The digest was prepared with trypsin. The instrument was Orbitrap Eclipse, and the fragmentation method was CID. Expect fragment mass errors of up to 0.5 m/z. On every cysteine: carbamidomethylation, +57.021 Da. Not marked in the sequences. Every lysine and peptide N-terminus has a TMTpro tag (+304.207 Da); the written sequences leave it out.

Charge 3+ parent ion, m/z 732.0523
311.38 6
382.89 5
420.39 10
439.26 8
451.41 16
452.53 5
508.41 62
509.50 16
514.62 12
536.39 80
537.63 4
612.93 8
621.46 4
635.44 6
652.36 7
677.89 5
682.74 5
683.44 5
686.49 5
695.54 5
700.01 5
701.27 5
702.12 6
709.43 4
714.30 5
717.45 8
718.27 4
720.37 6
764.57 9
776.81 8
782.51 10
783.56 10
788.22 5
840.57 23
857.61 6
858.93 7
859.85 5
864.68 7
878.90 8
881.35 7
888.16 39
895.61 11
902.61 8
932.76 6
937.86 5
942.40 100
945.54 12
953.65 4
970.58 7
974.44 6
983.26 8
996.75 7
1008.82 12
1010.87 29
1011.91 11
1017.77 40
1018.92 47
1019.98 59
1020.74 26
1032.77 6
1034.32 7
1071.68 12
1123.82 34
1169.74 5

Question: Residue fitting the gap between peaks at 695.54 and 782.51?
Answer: The gap equals 86.97 and corresponds to serine (S), which has a residue mass of 87.03.

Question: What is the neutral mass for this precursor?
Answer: Applying (m/z − 1.00728) × 3 yields 2193.135 Da.

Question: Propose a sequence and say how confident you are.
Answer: DFQSILDTLGGPGERER
Match probability: 99%
Other candidates: n/a

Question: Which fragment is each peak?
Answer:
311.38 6 none
382.89 5 none
420.39 10 b1
439.26 8 none
451.41 16 none
452.53 5 none
508.41 62 none
509.50 16 none
514.62 12 none
536.39 80 y10++
537.63 4 none
612.93 8 b8++
621.46 4 none
635.44 6 none
652.36 7 none
677.89 5 none
682.74 5 none
683.44 5 none
686.49 5 none
695.54 5 b3
700.01 5 none
701.27 5 none
702.12 6 none
709.43 4 none
714.30 5 none
717.45 8 none
718.27 4 none
720.37 6 none
764.57 9 b4-H2O
776.81 8 none
782.51 10 b4
783.56 10 none
788.22 5 none
840.57 23 none
857.61 6 y8
858.93 7 none
859.85 5 none
864.68 7 none
878.90 8 none
881.35 7 none
888.16 39 y16++
895.61 11 b5
902.61 8 none
932.76 6 none
937.86 5 none
942.40 100 none
945.54 12 none
953.65 4 none
970.58 7 y9
974.44 6 none
983.26 8 none
996.75 7 none
1008.82 12 b6
1010.87 29 b16++
1011.91 11 none
1017.77 40 none
1018.92 47 none
1019.98 59 none
1020.74 26 none
1032.77 6 none
1034.32 7 none
1071.68 12 y10
1123.82 34 b7
1169.74 5 none

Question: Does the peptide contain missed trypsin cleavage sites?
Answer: 1 found, after R15.

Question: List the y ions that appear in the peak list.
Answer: y8, y9, y10 and y16.

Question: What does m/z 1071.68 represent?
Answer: The identity of the m/z 1071.68 peak is y10: the last 10 residues (TLGGPGERER), charge 1+.